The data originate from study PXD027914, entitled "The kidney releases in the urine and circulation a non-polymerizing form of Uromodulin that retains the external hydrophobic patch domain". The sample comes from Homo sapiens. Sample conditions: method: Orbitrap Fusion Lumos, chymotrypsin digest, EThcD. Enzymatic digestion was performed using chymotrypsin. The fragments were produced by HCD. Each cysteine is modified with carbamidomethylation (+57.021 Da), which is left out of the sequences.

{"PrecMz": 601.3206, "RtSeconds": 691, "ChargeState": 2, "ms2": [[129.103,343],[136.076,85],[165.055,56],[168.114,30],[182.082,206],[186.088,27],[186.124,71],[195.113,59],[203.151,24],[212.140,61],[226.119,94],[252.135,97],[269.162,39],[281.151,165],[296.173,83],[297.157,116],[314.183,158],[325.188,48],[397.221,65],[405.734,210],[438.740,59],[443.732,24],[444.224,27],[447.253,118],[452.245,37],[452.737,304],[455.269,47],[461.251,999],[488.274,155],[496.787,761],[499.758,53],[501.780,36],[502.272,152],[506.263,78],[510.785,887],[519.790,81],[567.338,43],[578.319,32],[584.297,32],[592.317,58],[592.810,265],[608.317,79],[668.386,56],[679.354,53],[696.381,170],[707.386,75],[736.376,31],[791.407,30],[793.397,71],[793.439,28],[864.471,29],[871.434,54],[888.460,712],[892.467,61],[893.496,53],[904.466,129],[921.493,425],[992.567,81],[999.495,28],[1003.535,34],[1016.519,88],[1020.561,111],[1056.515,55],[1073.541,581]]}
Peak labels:
182.08,y1 +Y
281.15,y2 +V
506.26,y4 +PQ
791.41,y6 +RE
888.46,y7 +P
1016.52,y8 +Q
1073.54,y9 +G
186.12,b2 +KG
314.18,b3 +Q
567.34,b5 +PR
696.38,b6 +E
793.44,b7 +P
397.22,b7++
921.49,b8 +Q
461.25,b8++
1020.56,b9 +V
510.79,b9++
871.43,y7-NH3
999.50,y8-NH3
499.76,y8-H2O++
1056.52,y9-NH3
168.11,b2-H2O
296.17,b3-H2O
297.16,b3-NH3
679.35,b6-NH3
904.47,b8-NH3
452.25,b8-H2O++
452.74,b8-NH3++
1003.54,b9-NH3
501.78,b9-H2O++
502.27,b9-NH3++
668.39,a6
893.50,a8
992.57,a9
592.32,parent-H2O++
592.81,parent-NH3++
186.09,internal GQ
226.12,internal QP
325.19,internal PQV
608.32,internal PREPQ
707.39,internal PREPQV
136.08,imm(Y)
Assignment: KGQPREPQVY
Est. probability: 99%
Runners-up: none close
Formula: C53H84N16O16 | Calculated mass: 1200.6251 Da | Mass error: +1.3 ppm | Measured neutral mass: 1200.627 Da | Peptide ends: one end was not made by the enzyme | Order not fixed by the main ion series: none